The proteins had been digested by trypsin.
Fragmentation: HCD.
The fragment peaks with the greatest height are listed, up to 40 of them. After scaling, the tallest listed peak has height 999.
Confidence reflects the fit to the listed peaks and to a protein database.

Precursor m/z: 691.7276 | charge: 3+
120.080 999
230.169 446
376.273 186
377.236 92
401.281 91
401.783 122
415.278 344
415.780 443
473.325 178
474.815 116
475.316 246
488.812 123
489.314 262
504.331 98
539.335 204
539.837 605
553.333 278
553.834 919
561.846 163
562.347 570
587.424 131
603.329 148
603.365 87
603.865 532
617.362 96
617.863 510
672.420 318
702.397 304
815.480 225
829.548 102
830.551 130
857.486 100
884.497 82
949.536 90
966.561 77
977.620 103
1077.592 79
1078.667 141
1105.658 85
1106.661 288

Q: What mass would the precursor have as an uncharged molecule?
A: 2072.161 Da, obtained as 3 × (m/z − 1.00728).

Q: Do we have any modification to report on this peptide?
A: Yes. Reportable: a TMT 6/10/11-plex tag on the N-terminus and a TMT 6/10/11-plex tag on K14.

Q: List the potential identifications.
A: [TMT6plex]-FPEVIINFPDPAQK[TMT6plex] 0.99

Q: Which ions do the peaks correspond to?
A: 120.080 imm. F, 230.169 tag ion, 376.273 y1, 377.236 b1, 504.331 y2, 603.329 b3, 672.420 y4, 702.397 b4, 815.480 b5, 884.497 y6

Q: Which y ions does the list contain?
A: y1, y2, y4 and y6.

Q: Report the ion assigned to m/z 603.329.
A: The peak at m/z 603.329 is b3: the first 3 residues (FPE), charge 1+.

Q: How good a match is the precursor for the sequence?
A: Theoretical m/z = 691.7310, thus error = -4.9 ppm.

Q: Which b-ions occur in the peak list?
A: b1, b3, b4 and b5.